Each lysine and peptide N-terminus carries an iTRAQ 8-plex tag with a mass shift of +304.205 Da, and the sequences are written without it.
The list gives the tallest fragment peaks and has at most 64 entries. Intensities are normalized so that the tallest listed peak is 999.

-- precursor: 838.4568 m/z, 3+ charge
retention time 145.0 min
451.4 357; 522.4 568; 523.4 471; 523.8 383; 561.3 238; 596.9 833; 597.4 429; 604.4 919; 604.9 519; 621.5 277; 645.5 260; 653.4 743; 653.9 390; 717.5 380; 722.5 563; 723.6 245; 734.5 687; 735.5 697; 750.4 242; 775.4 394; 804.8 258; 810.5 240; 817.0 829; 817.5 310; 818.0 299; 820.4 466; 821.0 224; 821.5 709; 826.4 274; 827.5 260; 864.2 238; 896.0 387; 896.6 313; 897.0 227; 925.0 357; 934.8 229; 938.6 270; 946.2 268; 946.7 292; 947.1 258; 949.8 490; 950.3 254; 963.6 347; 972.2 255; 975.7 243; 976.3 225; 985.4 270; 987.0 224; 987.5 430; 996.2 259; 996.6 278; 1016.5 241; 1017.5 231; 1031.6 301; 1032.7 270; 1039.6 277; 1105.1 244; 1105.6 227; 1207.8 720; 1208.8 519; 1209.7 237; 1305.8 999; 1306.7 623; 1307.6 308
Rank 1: VLDFEHFLPM[Oxidation]LQTVAK picked at isotope +1 (fairly confident)
Molecular formula: C103[13C]14H186N26[15N]2O30S
Precursor neutral mass: 2512.349 Da (M+1 peak)
Matched peaks:
y1	451.4
y2	522.4
b7++	596.9
y8++ or a3	604.4
y3	621.5
b8++	653.4
y4	722.5
y4 iso1	723.6
y10++	734.5
b10++	775.4
b12++	896.0
b13++ or y6-NH3	946.7
y6	963.6
b14++	996.2
b15++	1031.6
y8	1207.8
y8 iso1	1208.8
b8	1305.8
b8 iso1	1306.7

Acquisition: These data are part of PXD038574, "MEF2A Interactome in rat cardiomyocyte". Sample source (organism): Rattus norvegicus. Affinity purification of Flag-tagged MEF2A from primary neonatal rat cardiomyocytes was used to define the MEF2A interactome. Anti-Flag magnetic bead IP, acidic elution, trypsin digestion, iTRAQ 6-plex labelling, pooled, C18 desalting and high-pH reversed-phase fractionation; nano-LC C18 on Orbitrap Fusion with SPS-MS3 quantification. Experimental condition: strain: Sprague Dawley; material: primary neonatal cardiomyocytes; treatment: anti-Flag immunoprecipitation; medium: DMEM/F12 with 10% fetal bovine serum; mixed conditions: 3 Flag-MEF2A transfected and 3 non-transfected control IPs. Digestion was done with trypsin. These are CID spectra acquired on Orbitrap Fusion. Fragment masses are of low resolution, good to about 0.5 m/z.